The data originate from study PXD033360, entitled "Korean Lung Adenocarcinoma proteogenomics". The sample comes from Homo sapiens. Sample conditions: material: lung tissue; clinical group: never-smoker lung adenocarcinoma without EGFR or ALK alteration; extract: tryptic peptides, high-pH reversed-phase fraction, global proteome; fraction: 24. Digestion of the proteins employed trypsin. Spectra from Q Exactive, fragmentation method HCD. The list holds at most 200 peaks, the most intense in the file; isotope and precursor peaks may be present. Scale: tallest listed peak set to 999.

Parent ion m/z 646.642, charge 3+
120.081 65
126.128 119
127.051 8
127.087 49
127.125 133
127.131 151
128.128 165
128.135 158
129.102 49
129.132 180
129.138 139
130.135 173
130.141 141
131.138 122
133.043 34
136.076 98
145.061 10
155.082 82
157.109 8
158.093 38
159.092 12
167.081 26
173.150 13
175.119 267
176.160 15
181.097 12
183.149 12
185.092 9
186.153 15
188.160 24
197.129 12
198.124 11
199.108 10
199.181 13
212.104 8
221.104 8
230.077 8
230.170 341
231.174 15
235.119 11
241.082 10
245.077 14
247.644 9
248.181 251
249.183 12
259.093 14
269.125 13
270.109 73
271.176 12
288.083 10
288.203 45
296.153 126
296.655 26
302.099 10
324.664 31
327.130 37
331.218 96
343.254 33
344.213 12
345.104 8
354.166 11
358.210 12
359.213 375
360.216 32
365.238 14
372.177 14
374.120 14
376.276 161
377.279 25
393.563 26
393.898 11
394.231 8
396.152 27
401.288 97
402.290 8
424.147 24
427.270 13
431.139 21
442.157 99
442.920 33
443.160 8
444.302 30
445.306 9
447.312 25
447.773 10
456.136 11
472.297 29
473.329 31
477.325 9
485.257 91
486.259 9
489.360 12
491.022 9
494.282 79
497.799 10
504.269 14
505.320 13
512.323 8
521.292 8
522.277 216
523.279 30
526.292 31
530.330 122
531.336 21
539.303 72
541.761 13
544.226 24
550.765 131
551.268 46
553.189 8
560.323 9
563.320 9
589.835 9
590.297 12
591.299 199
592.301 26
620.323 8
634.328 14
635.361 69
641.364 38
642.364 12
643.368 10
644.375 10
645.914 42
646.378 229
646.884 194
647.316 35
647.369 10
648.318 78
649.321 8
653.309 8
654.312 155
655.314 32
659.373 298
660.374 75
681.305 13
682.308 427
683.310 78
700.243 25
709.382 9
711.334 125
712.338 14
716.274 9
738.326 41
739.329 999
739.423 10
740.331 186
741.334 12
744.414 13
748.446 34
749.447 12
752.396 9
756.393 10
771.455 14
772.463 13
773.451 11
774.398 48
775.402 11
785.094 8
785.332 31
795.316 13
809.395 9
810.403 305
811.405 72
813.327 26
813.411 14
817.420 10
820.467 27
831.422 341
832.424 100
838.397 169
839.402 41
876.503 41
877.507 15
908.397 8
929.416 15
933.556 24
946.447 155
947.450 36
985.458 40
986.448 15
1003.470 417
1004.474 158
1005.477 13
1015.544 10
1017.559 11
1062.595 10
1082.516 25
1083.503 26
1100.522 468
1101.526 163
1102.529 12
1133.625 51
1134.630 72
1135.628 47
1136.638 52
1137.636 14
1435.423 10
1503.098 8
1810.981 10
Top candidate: [TMT6plex]-EYC[Carbamidomethyl]GVPGDGDEELLR
Confidence: almost certain
Also possible: none found
PTMs: a TMT 6/10/11-plex tag on the N-terminus and carbamidomethylation on C3
Intensity explained: 75%
Backbone bonds with an ion: 14 of 14
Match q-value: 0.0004
Protein: Protein AMBP (AMBP, P02760)
Precursor neutral mass: 1936.904 Da
Stretches of unproven order: none
Labelled peaks:
m/z 126.128: reporter
m/z 127.087: internal-PG-CO
m/z 127.125: reporter
m/z 127.131: reporter
m/z 128.128: reporter
m/z 128.135: reporter
m/z 129.132: reporter
m/z 129.138: reporter
m/z 130.135: reporter
m/z 130.141: reporter
m/z 131.138: reporter
m/z 133.043: Imm-C(cam)
m/z 136.076: Imm-Y
m/z 155.082: internal-PG
m/z 157.109: y1-H2O
m/z 158.093: y1-NH3
m/z 175.119: y1
m/z 197.129: internal-VP
m/z 230.077: internal-GDG
m/z 230.170: intact tag
m/z 231.174: intact tag isotope
m/z 241.082: internal-EE-H2O
m/z 245.077: internal-DE
m/z 259.093: internal-EE
m/z 270.109: internal-PGD
m/z 271.176: y2-NH3
m/z 288.083: internal-DGD
m/z 288.203: y2
m/z 302.099: internal-GDE
m/z 327.130: internal-PGDG
m/z 331.218: a1
m/z 345.104: internal-GDGD
m/z 354.166: internal-EEL-H2O
m/z 359.213: b1
m/z 360.216: b1 isotope
m/z 372.177: internal-EEL
m/z 374.120: internal-DEE
m/z 401.288: y3
m/z 402.290: y3 isotope
m/z 431.139: internal-GDEE
m/z 442.157: internal-PGDGD
m/z 443.160: internal-PGDGD isotope
m/z 494.282: a2
m/z 504.269: b2-H2O
m/z 512.323: y4-H2O
m/z 522.277: b2
m/z 523.279: b2 isotope
m/z 530.330: y4
m/z 531.336: y4 isotope
m/z 541.761: y10-H2O 2+
m/z 550.765: y10 2+
m/z 551.268: y10 2+ isotope
m/z 591.299: y11-H2O 2+
m/z 641.364: y5-H2O
m/z 642.364: y5-H2O isotope
m/z 643.368: y5-H2O 2nd isotope
m/z 654.312: a3
m/z 655.314: a3 isotope
m/z 659.373: y5
m/z 660.374: y5 isotope
m/z 682.308: b3
m/z 683.310: b3 isotope
m/z 711.334: a4
m/z 712.338: a4 isotope
m/z 739.329: b4
m/z 740.331: b4 isotope
m/z 741.334: b4 2nd isotope
m/z 756.393: y6-H2O
m/z 774.398: y6
m/z 775.402: y6 isotope
m/z 810.403: a5
m/z 811.405: a5 isotope
m/z 813.411: y7-H2O
m/z 831.422: y7
m/z 832.424: y7 isotope
m/z 838.397: b5
m/z 839.402: b5 isotope
m/z 929.416: y8-NH3
m/z 946.447: y8
m/z 947.450: y8 isotope
m/z 985.458: y9-H2O
m/z 986.448: y9-NH3
m/z 1003.470: y9
m/z 1004.474: y9 isotope
m/z 1005.477: y9 2nd isotope
m/z 1082.516: y10-H2O
m/z 1083.503: y10-NH3
m/z 1100.522: y10
m/z 1101.526: y10 isotope
m/z 1102.529: y10 2nd isotope